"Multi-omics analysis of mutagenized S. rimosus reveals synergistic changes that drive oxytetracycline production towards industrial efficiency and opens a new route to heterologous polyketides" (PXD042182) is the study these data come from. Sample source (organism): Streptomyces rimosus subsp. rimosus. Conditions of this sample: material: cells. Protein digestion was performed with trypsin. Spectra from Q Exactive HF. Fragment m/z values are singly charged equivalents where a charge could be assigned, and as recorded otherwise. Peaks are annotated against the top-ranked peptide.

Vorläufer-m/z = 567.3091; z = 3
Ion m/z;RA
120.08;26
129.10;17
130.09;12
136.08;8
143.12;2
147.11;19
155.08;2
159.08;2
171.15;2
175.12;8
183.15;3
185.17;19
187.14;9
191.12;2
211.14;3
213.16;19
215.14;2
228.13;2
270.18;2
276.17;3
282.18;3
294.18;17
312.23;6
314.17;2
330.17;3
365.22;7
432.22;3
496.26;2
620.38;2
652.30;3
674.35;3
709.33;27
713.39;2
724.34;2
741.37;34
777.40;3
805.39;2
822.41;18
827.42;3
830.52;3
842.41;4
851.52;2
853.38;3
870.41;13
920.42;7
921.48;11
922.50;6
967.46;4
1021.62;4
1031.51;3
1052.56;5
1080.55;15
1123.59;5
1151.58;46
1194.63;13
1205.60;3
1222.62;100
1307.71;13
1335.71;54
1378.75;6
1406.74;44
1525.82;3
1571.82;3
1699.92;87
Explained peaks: y1 (147.11); y2 (294.18); y3 (365.22); y6 (620.38); y8 (830.52); b6 (741.37); b7 (870.41); b8 (967.46); b9 (1080.55); b10 (1151.58); b11 (1222.62); b12 (1335.71); b13 (1406.74); y1-H2O (129.10); y1-NH3 (130.09); y2-H2O (276.17); b6-NH3 (724.34); b7-NH3 (853.38); b11-NH3 (1205.60); a7 (842.41); a9 (1052.56); a10 (1123.59); a11 (1194.63); a12 (1307.71); a13 (1378.75); precursor (1699.92); int. PL-CO (183.15); int. PL (211.14); int. PLA (282.18); imm. F (120.08)
Top hit: RRPSEDEPLAALAFK (99%)
PTMs: none
Chemical formula: C75H122N22O23
Error: +0.1 ppm
Bonds covered: 9 of 14
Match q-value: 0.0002
Source protein: Elongation factor G (fusA1, A0ABY3Z3I9)
Residues: 314-328
Taxon: Streptomyces rimosus
Precursor neutral mass: 1698.905 Da
Residues whose order the peaks leave open: R1-D6